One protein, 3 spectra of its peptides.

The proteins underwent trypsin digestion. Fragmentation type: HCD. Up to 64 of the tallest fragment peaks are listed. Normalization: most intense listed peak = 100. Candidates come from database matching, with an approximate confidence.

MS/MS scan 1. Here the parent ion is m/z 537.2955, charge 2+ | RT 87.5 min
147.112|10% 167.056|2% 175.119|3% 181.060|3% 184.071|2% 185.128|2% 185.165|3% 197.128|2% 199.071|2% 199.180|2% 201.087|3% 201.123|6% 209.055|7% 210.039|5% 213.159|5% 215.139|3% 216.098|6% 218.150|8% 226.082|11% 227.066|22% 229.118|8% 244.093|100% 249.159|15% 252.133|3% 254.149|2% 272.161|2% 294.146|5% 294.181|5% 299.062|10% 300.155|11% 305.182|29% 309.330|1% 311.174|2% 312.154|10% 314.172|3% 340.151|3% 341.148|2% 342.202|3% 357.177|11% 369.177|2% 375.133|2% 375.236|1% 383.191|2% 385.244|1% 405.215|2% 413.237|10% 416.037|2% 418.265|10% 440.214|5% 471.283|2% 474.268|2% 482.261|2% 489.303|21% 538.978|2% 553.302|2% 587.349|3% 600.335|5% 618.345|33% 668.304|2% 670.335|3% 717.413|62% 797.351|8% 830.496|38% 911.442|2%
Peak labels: 147.11 is y1, 185.13 is AL internal, 185.17 is IV-CO internal, 201.09 is EA internal, 201.12 is y2-NH3, 213.16 is IV internal, 216.10 is a2, 218.15 is y2, 226.08 is b2-H2O, 227.07 is b2-NH3, 229.12 is VE internal, 244.09 is b2, 254.15 is ALS-H2O internal, 272.16 is ALS internal, 300.16 is VEA internal, 305.18 is y3, 314.17 is EAL internal, 340.15 is b3-NH3, 342.20 is IVE internal, 357.18 is b3, 413.24 is IVEA internal, 418.27 is y4, 489.30 is y5, 600.34 is y6-H2O, 618.35 is y6, 717.41 is y7, 830.50 is y8
First choice: DQIVEALSAK, probability 99%

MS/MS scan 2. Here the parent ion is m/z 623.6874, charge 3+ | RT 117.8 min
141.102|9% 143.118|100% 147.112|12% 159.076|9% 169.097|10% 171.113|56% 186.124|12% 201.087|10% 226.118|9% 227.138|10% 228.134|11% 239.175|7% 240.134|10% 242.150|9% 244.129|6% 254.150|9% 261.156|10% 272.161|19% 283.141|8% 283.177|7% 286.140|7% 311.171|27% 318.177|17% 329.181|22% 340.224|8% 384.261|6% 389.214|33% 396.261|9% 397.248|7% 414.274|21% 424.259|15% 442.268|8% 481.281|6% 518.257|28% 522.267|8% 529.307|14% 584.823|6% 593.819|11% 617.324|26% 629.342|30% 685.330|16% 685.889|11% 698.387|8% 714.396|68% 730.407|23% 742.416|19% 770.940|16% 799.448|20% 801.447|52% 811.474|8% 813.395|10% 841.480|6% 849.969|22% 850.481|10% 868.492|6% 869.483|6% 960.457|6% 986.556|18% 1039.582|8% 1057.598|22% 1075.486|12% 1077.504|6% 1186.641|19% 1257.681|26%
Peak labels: 143.12 is a2, 147.11 is y1, 159.08 is TG internal, 171.11 is b2, 201.09 is AE internal, 228.13 is GLG internal, 242.15 is GLA internal, 244.13 is y2-NH3, 254.15 is b3-H2O, 261.16 is y2, 272.16 is b3, 311.17 is b4-H2O, 318.18 is y3, 329.18 is b4, 389.21 is y4, 414.27 is a5, 424.26 is b5-H2O, 442.27 is b5, 481.28 is b6-H2O, 518.26 is y5, 529.31 is y10^2, 584.82 is y11-H2O^2, 593.82 is y11^2, 617.32 is y6, 629.34 is y12^2, 685.89 is y13^2, 714.40 is y14^2, 730.41 is y7, 770.94 is y15^2, 799.45 is y16^2, 801.45 is y8, 849.97 is y17^2, 986.56 is y9, 1039.58 is y10-H2O, 1057.60 is y10, 1186.64 is y11, 1257.68 is y12
First choice: GLTGLGLAEAK(cam)ALVEAGNK, probability 90%

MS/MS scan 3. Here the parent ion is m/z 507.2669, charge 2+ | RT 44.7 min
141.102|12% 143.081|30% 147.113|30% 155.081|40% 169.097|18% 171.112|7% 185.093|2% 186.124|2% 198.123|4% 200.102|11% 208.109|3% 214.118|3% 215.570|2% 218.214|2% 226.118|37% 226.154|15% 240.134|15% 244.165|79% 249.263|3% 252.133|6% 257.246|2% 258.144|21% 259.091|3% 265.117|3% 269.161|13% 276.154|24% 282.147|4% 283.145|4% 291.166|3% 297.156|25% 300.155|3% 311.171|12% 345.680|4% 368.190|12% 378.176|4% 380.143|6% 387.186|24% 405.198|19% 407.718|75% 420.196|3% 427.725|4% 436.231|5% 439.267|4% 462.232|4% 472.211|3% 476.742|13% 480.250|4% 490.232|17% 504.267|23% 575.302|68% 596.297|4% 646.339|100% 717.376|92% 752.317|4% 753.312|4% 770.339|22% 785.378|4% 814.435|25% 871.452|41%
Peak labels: 141.10 is PA-CO internal, 143.08 is b2, 147.11 is y1, 155.08 is GP internal, 169.10 is PA internal, 171.11 is AV internal, 200.10 is b3, 214.12 is AAA internal, 226.12 is AGP internal, 240.13 is PAA internal, 258.14 is y2-H2O, 259.09 is EE internal, 269.16 is a4, 276.15 is y2, 282.15 is AVE-H2O internal, 297.16 is b4, 300.16 is AVE internal, 311.17 is PAAA internal, 368.19 is b5, 387.19 is y3-H2O, 405.20 is y3, 407.72 is y8^2, 436.23 is y9^2, 504.27 is y4, 575.30 is y5, 646.34 is y6, 717.38 is y7, 814.44 is y8, 871.45 is y9
First choice: AAGPAAAVEEK, probability 99%

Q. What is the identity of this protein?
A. Large ribosomal subunit protein bL12 (rplL, Q6MJ06, Bdellovibrio bacteriovorus).

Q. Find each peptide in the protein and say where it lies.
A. DQIVEALSAK (6-15), AAGPAAAVEEK (43-53), GLTGLGLAEAKALVEAGNK (76-94).

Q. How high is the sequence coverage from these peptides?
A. 40 out of 122 residues (33%).